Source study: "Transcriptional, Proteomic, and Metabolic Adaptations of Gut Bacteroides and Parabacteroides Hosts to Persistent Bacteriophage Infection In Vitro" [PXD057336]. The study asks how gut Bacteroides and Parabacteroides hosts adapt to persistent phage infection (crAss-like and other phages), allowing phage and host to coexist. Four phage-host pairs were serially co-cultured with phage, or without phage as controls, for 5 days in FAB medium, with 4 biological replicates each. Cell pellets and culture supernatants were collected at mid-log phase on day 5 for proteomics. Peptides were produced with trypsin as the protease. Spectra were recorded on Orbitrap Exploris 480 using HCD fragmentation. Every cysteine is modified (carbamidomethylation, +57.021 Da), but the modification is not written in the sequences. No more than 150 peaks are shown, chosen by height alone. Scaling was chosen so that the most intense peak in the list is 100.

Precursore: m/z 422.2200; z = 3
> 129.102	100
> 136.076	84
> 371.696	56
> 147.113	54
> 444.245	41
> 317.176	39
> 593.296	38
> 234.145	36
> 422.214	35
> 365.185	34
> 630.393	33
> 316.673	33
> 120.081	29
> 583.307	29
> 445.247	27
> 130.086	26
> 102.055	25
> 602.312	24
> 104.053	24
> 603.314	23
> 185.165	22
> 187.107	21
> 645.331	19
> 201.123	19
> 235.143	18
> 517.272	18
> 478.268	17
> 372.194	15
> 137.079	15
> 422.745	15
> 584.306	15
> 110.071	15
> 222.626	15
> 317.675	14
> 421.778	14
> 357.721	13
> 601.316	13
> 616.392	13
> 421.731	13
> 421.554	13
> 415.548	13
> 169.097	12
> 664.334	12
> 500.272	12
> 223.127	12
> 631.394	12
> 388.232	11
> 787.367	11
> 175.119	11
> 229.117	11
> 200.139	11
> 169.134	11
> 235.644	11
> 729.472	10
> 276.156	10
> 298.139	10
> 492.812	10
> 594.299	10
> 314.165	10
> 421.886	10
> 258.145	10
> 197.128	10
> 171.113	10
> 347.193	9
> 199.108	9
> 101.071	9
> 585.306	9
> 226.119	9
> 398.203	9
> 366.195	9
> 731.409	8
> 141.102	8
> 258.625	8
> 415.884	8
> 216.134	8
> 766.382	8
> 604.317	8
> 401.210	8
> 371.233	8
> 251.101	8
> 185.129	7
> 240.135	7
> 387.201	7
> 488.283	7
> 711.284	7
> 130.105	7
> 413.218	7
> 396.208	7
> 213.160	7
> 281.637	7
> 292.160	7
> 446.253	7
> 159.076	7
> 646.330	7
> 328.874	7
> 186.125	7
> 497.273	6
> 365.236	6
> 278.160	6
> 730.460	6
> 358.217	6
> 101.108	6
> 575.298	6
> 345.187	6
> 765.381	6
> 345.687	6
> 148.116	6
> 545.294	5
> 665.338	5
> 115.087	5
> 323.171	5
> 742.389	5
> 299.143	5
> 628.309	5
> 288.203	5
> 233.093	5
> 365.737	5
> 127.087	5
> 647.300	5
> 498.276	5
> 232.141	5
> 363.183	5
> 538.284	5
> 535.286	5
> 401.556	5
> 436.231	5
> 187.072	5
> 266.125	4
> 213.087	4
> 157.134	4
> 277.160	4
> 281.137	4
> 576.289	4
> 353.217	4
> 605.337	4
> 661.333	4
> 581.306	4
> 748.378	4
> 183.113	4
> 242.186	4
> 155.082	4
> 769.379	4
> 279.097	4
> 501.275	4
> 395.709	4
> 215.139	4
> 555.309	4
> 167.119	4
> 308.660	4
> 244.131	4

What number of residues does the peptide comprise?
The peptide has 11 residues.

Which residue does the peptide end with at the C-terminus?
Lysine (K).

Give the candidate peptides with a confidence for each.
#1 KIEETADLMSK - 99%

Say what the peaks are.
147.113 = y1 | 234.145 = y2 | 365.185 = y3 | 478.268 = y4 | 593.296 = y5 | 664.334 = y6 | 765.381 = y7 | 242.186 = b2 | 371.233 = b3 | 500.272 = b4 | 601.316 = b5 | 129.102 = y1-H2O | 130.086 = y1-NH3 | 216.134 = y2-H2O | 647.300 = y6-NH3 | 353.217 = b3-H2O | 583.307 = b5-H2O | 292.160 = b5-H2O 2+ | 769.379 = b7-H2O | 101.108 = a1 | 102.055 = Imm-E | 104.053 = Imm-M | 130.105 = y1-H2O iso1 | 148.116 = y1 iso1 | 501.275 = b4 iso1 | 584.306 = b5-H2O iso1 | 585.306 = b5-H2O iso2 | 594.299 = y5 iso1 | 665.338 = y6 iso1